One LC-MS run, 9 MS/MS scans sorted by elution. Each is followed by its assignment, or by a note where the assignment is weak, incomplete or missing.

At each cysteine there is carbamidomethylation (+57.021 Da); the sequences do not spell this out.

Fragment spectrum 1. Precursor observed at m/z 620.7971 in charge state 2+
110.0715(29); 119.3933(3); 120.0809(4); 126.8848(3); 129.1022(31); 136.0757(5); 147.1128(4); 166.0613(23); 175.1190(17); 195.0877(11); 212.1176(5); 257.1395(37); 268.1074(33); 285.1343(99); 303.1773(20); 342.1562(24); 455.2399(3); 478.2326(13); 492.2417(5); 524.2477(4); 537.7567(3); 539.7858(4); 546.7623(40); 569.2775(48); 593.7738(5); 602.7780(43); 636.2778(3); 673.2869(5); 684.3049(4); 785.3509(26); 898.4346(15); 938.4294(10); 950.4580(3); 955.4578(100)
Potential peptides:
1) FHGLTDHEQR as its M+1 isotope	confident
PTMs: none
Ion assignments:
* 110.0715 = imm(H)
* 120.0809 = imm(F)
* 175.1190 = y1
* 195.0877 = int(HG)
* 257.1395 = a2
* 285.1343 = b2
* 303.1773 = y2
* 342.1562 = b3
* 455.2399 = b4
* 478.2326 = y8(2+)
* 537.7567 = y9-H2O(2+)
* 546.7623 = y9(2+)
* 569.2775 = y4
* 684.3049 = y5
* 785.3509 = y6
* 898.4346 = y7
* 938.4294 = y8-NH3
* 955.4578 = y8

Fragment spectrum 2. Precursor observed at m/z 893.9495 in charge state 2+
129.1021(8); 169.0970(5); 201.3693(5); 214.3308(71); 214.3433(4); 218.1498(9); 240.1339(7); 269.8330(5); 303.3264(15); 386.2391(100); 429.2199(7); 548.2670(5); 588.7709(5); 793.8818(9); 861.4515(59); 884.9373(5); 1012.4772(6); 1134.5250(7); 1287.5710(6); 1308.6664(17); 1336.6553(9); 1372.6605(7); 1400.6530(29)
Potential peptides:
1) TGRNPQTGAEM[Oxidation]QIPAAK as its M+1 isotope	probable
PTMs: oxidation on M11
Ion assignments:
* 129.1021 = y1-H2O
* 169.0970 = int(PA)
* 218.1498 = y2
* 240.1339 = int(PAA)
* 386.2391 = y4
* 429.2199 = b4
* 861.4515 = prec-CH4SO(2+)
* 884.9373 = prec-NH3(2+)
* 1012.4772 = b10
* 1287.5710 = b12
* 1336.6553 = b13-CH4SO
* 1372.6605 = a13
* 1400.6530 = b13

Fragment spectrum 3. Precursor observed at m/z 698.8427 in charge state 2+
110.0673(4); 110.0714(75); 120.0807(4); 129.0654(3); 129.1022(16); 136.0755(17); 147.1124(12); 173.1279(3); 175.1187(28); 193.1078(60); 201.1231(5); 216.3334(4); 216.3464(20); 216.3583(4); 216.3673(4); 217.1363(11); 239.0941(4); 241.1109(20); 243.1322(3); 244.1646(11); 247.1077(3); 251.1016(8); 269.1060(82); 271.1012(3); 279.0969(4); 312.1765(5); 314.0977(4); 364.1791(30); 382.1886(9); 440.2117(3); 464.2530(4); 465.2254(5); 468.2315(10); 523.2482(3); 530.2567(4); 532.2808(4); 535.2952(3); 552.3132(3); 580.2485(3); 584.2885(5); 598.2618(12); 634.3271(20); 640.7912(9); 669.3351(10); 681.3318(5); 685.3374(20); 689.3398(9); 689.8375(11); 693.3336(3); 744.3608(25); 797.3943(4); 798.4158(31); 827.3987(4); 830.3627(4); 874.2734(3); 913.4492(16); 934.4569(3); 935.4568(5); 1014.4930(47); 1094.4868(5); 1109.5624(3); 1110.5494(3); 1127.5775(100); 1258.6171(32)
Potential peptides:
1) HMLTDITGNTHR as its M+1 isotope	confident
PTMs: none
Ion assignments:
* 110.0714 = imm(H)
* 175.1187 = y1
* 241.1109 = a2
* 269.1060 = b2
* 312.1765 = y2
* 364.1791 = b3-H2O
* 382.1886 = b3
* 465.2254 = b4-H2O
* 580.2485 = b5-H2O
* 584.2885 = y5
* 598.2618 = b5
* 685.3374 = y6
* 689.3398 = prec-H2O(2+)
* 689.8375 = prec-H2O(2+) 13C
* 693.3336 = b6-H2O
* 798.4158 = y7
* 913.4492 = y8
* 1014.4930 = y9
* 1109.5624 = y10-H2O
* 1110.5494 = y10-NH3
* 1127.5775 = y10
* 1258.6171 = y11

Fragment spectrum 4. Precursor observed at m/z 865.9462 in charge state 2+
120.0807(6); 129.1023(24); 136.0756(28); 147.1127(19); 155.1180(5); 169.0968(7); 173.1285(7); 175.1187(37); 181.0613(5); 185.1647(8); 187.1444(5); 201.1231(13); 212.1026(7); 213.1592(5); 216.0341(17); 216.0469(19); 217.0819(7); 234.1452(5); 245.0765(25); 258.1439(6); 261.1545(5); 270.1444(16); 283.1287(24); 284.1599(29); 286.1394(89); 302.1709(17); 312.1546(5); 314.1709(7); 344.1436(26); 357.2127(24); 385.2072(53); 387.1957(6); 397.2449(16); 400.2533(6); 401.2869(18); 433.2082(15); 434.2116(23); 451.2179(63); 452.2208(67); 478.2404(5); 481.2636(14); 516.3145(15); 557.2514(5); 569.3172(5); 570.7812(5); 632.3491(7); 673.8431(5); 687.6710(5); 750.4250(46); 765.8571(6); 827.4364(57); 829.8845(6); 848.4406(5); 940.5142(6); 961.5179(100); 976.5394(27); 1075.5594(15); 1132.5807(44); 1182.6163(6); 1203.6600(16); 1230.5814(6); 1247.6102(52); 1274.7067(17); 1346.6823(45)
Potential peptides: unidentified

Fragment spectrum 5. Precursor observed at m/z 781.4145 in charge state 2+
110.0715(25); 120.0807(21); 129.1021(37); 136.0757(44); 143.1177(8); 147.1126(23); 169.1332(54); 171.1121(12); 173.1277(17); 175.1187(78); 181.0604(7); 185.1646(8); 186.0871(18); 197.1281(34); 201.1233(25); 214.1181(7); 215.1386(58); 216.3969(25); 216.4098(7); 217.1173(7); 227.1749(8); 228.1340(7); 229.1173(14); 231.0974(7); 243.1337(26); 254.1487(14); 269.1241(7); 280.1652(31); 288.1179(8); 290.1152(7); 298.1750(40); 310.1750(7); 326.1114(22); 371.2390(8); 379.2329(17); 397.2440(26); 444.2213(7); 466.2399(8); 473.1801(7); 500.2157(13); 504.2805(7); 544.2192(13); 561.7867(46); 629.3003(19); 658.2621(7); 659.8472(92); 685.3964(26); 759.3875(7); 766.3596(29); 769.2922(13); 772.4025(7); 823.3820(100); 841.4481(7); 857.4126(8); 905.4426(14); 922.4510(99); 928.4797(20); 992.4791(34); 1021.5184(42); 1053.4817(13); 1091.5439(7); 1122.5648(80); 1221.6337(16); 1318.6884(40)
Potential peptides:
1) ELPVTVVGHYYQR as its M+1 isotope	confident
PTMs: none
Ion assignments:
* 110.0715 = imm(H)
* 136.0757 = imm(Y)
* 169.1332 = int(PV-CO)
* 173.1277 = int(VT-CO)
* 175.1187 = y1
* 197.1281 = int(PV)
* 201.1233 = int(VT)
* 215.1386 = a2
* 243.1337 = b2
* 280.1652 = int(PVT-H2O)
* 298.1750 = int(PVT)
* 397.2440 = int(PVTV)
* 466.2399 = y3
* 561.7867 = y9(2+)
* 629.3003 = y4
* 659.8472 = y11(2+)
* 766.3596 = y5
* 772.4025 = prec-NH3(2+)
* 823.3820 = y6
* 922.4510 = y7
* 1021.5184 = y8
* 1122.5648 = y9
* 1221.6337 = y10
* 1318.6884 = y11

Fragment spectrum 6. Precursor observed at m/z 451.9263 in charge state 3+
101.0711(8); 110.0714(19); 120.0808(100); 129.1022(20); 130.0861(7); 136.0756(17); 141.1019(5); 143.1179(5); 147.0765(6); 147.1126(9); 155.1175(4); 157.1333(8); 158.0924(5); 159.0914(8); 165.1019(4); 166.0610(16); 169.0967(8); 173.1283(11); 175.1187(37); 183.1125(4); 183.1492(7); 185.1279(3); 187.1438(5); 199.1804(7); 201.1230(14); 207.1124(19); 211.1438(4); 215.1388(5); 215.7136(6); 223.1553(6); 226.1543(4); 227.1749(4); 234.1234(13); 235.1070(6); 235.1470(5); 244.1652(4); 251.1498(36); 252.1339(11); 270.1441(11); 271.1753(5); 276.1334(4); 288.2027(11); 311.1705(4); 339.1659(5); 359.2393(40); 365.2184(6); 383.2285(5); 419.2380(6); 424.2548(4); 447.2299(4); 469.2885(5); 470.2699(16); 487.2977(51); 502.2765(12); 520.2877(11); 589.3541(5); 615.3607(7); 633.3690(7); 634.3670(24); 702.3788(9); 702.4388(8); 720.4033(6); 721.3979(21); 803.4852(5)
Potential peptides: unassigned

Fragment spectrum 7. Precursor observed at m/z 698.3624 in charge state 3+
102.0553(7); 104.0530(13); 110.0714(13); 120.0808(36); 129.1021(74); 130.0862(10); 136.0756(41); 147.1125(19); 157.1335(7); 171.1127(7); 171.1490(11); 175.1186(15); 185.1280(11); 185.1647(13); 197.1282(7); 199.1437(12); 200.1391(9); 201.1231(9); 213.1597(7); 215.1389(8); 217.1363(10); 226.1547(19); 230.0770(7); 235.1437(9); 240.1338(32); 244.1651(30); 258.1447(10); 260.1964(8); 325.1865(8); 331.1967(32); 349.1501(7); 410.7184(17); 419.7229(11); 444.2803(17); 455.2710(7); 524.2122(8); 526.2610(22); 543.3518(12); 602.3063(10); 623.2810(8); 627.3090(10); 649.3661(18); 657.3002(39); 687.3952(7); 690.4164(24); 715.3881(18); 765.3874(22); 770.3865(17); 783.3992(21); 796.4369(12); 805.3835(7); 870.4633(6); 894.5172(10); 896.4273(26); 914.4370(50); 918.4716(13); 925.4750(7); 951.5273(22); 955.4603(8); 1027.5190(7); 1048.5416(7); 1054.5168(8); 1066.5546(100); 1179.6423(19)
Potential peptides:
1) EKPKGDGAMIN[Deamidated]GGFFVLSPK	confident
PTMs: deamidation on N11; Precursor mass error: -0.4 ppm
Ion assignments:
* 102.0553 = a1
* 104.0530 = imm(M)
* 120.0808 = imm(F)
* 129.1021 = y1-H2O
* 130.0862 = y1-NH3
* 147.1125 = y1
* 185.1647 = int(VL-CO)
* 201.1231 = int(LS)
* 213.1597 = int(VL)
* 226.1547 = y2-H2O
* 230.0770 = int(GDG)
* 240.1338 = b2-H2O
* 244.1651 = y2
* 258.1447 = b2
* 331.1967 = y3
* 444.2803 = y4
* 526.2610 = int(PKGDGA)
* 543.3518 = y5
* 690.4164 = y6
* 765.3874 = b8-H2O
* 783.3992 = b8
* 896.4273 = b9-H2O
* 914.4370 = b9
* 918.4716 = y18(2+)
* 951.5273 = y9
* 1027.5190 = b10
* 1048.5416 = y10-H2O
* 1066.5546 = y10
* 1179.6423 = y11

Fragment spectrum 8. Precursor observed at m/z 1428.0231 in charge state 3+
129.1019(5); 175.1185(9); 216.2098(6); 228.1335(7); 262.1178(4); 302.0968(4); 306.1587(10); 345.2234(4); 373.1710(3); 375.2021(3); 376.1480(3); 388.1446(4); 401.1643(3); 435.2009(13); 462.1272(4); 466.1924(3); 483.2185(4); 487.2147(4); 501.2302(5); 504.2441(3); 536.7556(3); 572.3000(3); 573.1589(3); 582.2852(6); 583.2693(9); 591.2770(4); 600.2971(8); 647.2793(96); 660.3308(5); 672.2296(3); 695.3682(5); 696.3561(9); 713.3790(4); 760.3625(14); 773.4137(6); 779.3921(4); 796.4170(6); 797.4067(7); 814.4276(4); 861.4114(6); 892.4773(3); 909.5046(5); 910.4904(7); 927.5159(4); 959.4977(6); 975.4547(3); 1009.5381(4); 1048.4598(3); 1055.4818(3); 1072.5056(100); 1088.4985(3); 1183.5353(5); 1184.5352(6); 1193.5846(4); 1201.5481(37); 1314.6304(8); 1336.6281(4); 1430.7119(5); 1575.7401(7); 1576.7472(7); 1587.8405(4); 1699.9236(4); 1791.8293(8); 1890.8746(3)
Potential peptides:
1) LNTGDVITLKP[Oxidation]YDGVIECNGEVVSEFTIEPNTLPDEMR as its M+1 isotope	probable
PTMs: oxidation on P11
Ion assignments:
* 175.1185 = y1
* 228.1335 = b2
* 306.1587 = y2
* 373.1710 = int(TGDV)
* 388.1446 = int(NTGD)
* 435.2009 = y3
* 483.2185 = b5-H2O
* 501.2302 = b5
* 536.7556 = y9(2+)
* 572.3000 = a6
* 582.2852 = b6-H2O
* 583.2693 = b6-NH3
* 600.2971 = b6
* 647.2793 = y5
* 695.3682 = b7-H2O
* 696.3561 = b7-NH3
* 713.3790 = b7
* 760.3625 = y6
* 796.4170 = b8-H2O
* 797.4067 = b8-NH3
* 814.4276 = b8
* 861.4114 = y7
* 909.5046 = b9-H2O
* 910.4904 = b9-NH3
* 927.5159 = b9
* 975.4547 = y8
* 1055.4818 = y9-NH3
* 1072.5056 = y9
* 1183.5353 = y10-H2O
* 1184.5352 = y10-H2O 13C
* 1193.5846 = b22-H2O(2+)
* 1201.5481 = y10
* 1314.6304 = y11

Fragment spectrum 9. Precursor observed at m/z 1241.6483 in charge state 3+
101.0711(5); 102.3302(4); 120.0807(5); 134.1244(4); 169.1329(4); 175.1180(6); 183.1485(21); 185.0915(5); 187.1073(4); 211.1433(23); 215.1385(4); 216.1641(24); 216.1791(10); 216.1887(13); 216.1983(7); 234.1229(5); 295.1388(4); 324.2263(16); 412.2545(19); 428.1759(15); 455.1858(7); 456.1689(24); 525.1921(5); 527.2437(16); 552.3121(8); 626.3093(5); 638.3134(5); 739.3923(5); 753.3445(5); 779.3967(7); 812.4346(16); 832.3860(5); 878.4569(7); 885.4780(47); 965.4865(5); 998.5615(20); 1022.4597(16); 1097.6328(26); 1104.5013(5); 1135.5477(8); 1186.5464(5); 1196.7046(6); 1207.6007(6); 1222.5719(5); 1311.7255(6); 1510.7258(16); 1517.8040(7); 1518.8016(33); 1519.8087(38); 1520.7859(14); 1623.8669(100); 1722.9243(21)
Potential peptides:
1) TLMM[Oxidation]STNNLLSPANGDPIIVPSQDVVLGLYYITR as its M+1 isotope	possible
2) TLM[Oxidation]MSTNNLLSPANGDPIIVPSQDVVLGLYYITR as its M+1 isotope	unlikely
Same sequence; the site is what is uncertain.
Ion assignments (first sequence):
* 101.0711 = imm(Q)
* 175.1180 = y1
* 183.1485 = int(PI-CO)
* 185.0915 = int(SP)
* 211.1433 = int(PI)
* 215.1385 = b2
* 324.2263 = int(PII)
* 428.1759 = int(PSQD)
* 455.1858 = int(PANGD)
* 527.2437 = int(PSQDV)
* 552.3121 = y4
* 626.3093 = int(PSQDVV)
* 812.4346 = y14(2+)
* 885.4780 = y7
* 998.5615 = y8
* 1022.4597 = b9
* 1097.6328 = y9
* 1135.5477 = b10
* 1196.7046 = y10
* 1222.5719 = b11
* 1311.7255 = y11
* 1623.8669 = y14
* 1722.9243 = y15

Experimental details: The sample: organism: microbial mat metagenome (Epsilon- and Gammaproteobacteria); material: filamentous microbial biofilm; setting: shallow-water marine gas vent, about 3 m depth; extract: total protein, Laemmli buffer and urea, in-gel trypsin digest; method: label-free nanoLC-MS/MS, C18, Q Exactive HF, data-dependent acquisition. Proteins were proteolysed with trypsin.